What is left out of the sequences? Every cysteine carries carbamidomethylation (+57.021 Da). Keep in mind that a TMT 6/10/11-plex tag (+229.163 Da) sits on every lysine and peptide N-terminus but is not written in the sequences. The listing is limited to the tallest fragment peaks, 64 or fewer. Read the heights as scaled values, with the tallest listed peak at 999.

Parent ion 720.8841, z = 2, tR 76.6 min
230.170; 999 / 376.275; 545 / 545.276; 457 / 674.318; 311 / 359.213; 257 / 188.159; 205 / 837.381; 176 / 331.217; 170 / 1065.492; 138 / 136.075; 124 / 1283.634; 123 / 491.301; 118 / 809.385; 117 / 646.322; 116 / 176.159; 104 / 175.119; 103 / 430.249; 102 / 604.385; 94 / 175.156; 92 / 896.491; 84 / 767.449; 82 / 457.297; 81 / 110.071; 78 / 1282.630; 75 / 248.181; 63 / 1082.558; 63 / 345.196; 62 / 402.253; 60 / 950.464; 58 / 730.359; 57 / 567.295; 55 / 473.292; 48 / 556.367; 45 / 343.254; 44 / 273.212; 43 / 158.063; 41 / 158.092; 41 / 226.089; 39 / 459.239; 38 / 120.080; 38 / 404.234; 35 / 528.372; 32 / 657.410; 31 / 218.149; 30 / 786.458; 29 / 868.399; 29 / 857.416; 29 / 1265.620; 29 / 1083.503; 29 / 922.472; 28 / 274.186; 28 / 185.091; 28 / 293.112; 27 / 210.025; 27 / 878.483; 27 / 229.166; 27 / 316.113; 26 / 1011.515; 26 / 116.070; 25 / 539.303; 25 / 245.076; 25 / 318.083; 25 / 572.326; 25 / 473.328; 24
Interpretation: EADEYLDK
Est. probability: 0.99
Close rivals: none in contention
PTMs: only the fixed ones; Monoisotopic mass: 1439.7550 Da; Intensity explained: 69%; Backbone bonds with an ion: 7 of 7; Residues the ladder does not order: none
Interpreted peaks: 376.275 -> y1; 491.301 -> y2; 604.385 -> y3; 767.449 -> y4; 896.491 -> y5; 1011.515 -> y6; 1082.558 -> y7; 359.213 -> b1; 430.249 -> b2; 545.276 -> b3; 674.318 -> b4; 837.381 -> b5; 950.464 -> b6; 1065.492 -> b7; 473.292 -> y2-H2O; 878.483 -> y5-H2O; 331.217 -> a1; 402.253 -> a2; 646.322 -> a4; 809.385 -> a5; 922.472 -> a6; 245.076 -> internal-DE; 293.112 -> internal-EY; 316.113 -> internal-ADE; 136.075 -> immonium Y; 230.170 -> tag ion

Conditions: Sample species: Homo sapiens. For digestion, trypsin was used. Data were collected on Q Exactive.